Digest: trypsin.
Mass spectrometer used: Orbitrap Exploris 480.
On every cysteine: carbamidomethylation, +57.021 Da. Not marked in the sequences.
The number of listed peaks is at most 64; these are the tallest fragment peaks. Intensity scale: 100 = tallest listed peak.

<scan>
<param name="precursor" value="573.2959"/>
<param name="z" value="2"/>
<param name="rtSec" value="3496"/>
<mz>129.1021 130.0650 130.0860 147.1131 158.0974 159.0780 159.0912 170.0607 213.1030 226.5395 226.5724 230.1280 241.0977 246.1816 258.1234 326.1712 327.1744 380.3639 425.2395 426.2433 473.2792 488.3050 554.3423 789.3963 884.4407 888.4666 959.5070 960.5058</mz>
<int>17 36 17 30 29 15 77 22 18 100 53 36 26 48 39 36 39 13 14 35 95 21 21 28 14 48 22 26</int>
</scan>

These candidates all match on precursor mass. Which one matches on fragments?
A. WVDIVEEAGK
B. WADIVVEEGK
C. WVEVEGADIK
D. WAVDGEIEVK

Answer: D
b and y ions matched: 2 for A, 4 for B, 2 for C and 7 for D.

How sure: almost certain
What each peak is: 129.1021 [y1-H2O]; 130.0860 [y1-NH3]; 147.1131 [y1]; 159.0912 [immonium W]; 230.1280 [a2]; 246.1816 [y2]; 258.1234 [b2]; 488.3050 [y4]; 789.3963 [y7]; 888.4666 [y8]; 959.5070 [y9]; 960.5058 [y9 iso1]